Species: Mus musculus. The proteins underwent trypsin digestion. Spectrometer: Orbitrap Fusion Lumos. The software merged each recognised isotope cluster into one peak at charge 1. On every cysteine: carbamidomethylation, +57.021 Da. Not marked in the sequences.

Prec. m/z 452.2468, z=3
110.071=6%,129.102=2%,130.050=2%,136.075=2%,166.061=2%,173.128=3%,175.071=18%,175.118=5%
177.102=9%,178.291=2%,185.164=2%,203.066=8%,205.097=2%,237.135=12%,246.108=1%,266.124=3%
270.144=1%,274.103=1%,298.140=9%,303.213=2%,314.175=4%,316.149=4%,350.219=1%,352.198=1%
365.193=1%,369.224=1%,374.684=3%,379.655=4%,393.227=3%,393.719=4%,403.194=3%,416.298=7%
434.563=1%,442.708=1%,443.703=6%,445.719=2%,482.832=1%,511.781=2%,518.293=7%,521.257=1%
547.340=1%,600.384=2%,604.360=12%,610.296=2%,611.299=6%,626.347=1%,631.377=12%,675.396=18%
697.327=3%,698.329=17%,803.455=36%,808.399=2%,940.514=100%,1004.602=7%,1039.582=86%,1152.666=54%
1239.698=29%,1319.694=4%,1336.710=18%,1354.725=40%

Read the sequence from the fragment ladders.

The precursor at m/z 452.2468, charge 3+, has a neutral mass of 1353.719 Da.

y series read C-terminus first; origin at water plus a proton (19.018):
y1 175.118: +156.100 = R
y2 303.213: +128.095 = K
y3 416.298: +113.085 = L/I
y4 547.340: +131.042 = M
y5 604.360: +57.020 = G
y6 675.396: +71.036 = A
y7 803.455: +128.059 = Q
y8 940.514: +137.059 = H
y9 1039.582: +99.068 = V
y10 1152.666: +113.084 = L/I
y11 1239.698: +87.032 = S
Between the last y ion and the whole peptide (MH+): 115.03 = D

From the N-terminus, the b series, with one proton (1.007) as its origin:
b2 203.066: +202.059 = tentatively A + M, or D + S, order unknown
b3 316.149: +113.083 = L/I
b 808.399: +492.250 = a stretch of undetermined residues

The matched sequence, DSIVHQAGMLKR, has a theoretical mass of 1353.719 Da. Telling L from I takes more than these masses.

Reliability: very strong, 99%
Fragment ions: 110.071 = imm H, 175.071 = a2, 175.118 = y1, 203.066 = b2, 237.135 = internal VH, 266.124 = internal HQ, 298.140 = b3-H2O, 303.213 = y2, 316.149 = b3, 350.219 = internal IVH, 365.193 = internal VHQ, 393.719 = y7-NH3++, 416.298 = y3, 511.781 = y9-NH3++, 547.340 = y4, 604.360 = y5, 675.396 = y6, 803.455 = y7, 808.399 = b8, 940.514 = y8, 1039.582 = y9, 1152.666 = y10, 1239.698 = y11, 1354.725 = parent